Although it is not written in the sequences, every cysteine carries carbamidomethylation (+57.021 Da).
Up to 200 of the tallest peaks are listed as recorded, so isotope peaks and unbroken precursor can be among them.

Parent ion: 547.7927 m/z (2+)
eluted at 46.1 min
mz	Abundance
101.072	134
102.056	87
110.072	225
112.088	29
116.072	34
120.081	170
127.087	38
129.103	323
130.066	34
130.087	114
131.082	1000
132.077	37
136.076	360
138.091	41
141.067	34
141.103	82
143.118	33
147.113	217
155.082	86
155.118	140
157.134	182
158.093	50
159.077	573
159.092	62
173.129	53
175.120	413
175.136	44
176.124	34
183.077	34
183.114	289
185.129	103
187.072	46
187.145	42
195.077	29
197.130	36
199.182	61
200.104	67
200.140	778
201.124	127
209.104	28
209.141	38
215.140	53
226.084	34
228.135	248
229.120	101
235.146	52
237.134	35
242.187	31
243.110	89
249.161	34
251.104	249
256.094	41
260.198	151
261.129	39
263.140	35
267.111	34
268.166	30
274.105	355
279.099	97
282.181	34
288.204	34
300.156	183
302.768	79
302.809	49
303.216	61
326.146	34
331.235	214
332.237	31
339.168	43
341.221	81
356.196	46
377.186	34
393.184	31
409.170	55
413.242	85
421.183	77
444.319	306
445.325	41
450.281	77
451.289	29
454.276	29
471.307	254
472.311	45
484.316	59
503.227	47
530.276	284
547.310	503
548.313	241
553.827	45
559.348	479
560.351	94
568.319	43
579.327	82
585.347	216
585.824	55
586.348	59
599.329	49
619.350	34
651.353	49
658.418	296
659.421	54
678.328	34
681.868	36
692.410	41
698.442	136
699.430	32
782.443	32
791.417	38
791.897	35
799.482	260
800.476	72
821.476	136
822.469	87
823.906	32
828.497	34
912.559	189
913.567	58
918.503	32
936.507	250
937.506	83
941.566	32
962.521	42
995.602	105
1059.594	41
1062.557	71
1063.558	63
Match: SADYVN[Deamidated]LALK
Probability correct: 0.99
Close rivals: n/a
Mods: deamidation on N6
Chemical formula: C49H79N11O17
Calculated monoisotopic mass: 1093.5655 Da
Error: +4.8 ppm
Intensity explained: 37%
Bond coverage: 8 of 9
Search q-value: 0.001
Observed mass: 1093.571 Da
Order taken from the database: S1-A2
Annotated peaks: y1 +K 147.113 | y2 +L 260.198 | y3 +A 331.235 | y4 +L 444.319 | y5 +N[Deamidated] 559.348 | y6 +V 658.418 | y7 +Y 821.476 | y8 +D 936.507 | b2 +SA 159.077 | b3 +D 274.105 | y1-H2O 129.103 | y1-NH3 130.087 | y2-H2O 242.187 | y8-H2O 918.503 | b2-H2O 141.067 | b3-H2O 256.094 | a2 131.082 | N[Deamidated]LA internal 300.156 | N[Deamidated]LAL internal 413.242 | imm Y 136.076 | y3 iso1 332.237 | y4 iso1 445.325 | y5 iso1 560.351 | y6 iso1 659.421 | y8 iso1 937.506

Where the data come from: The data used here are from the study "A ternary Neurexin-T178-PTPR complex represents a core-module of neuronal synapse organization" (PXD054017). The study's record names Mus musculus and Rattus norvegicus. Multi-epitope affinity purifications with many antibodies against synaptic proteins, using solubilized mouse brain membranes, were analysed by label-free MS to map trans-synaptic protein networks; IgG and target-knockout APs serve as negative controls. Knockdown of the tetraspanin T178B in cultured neurons tested its role in the Neurexin-T178-PTPR core module. Digestion: trypsin. Fragmentation was carried out by HCD.